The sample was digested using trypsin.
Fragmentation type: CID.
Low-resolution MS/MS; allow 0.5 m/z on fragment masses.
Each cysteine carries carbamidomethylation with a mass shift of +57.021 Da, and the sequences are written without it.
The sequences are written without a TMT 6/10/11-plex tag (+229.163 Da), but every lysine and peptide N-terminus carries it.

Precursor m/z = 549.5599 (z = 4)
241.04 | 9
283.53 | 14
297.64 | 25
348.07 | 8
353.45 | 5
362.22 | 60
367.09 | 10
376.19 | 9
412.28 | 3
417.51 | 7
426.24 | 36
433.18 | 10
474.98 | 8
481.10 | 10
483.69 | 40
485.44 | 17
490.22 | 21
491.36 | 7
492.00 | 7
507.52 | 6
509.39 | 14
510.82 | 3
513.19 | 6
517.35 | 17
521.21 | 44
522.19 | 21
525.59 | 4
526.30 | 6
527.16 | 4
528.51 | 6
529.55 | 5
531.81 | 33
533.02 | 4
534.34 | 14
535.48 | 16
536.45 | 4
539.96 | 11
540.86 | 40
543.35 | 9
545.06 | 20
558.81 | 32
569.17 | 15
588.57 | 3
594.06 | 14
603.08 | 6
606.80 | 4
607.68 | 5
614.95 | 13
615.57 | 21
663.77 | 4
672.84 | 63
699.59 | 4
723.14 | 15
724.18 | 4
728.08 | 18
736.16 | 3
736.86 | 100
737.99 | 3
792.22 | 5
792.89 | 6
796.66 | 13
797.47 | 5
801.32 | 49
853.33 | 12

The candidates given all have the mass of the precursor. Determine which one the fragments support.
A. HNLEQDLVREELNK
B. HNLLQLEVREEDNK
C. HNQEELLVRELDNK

Final answer: A, HNLEQDLVREELNK. b and y ions matched: 25 for A, 14 for B and 10 for C.

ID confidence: 0.99
Ions assigned: y1 (376.19) | y2 (490.22) | y3 (603.08) | y6++ (509.39) | y7++ (558.81) | y8++ (615.57) | y9++ (672.84) | y10++ (736.86) | y11++ (801.32) | b1 (367.09) | b2 (481.10) | b2++ (241.04) | b3 (594.06) | b3++ (297.64) | b4 (723.14) | b4++ (362.22) | b5++ (426.24) | b6++ (483.69) | b7++ (539.96) | b11++ (796.66) | b12++ (853.33) | b11+++ or b7-NH3++ (531.81) | precursor-H2O++++ (545.06) | y2 isotope (491.36) | b4 isotope (724.18)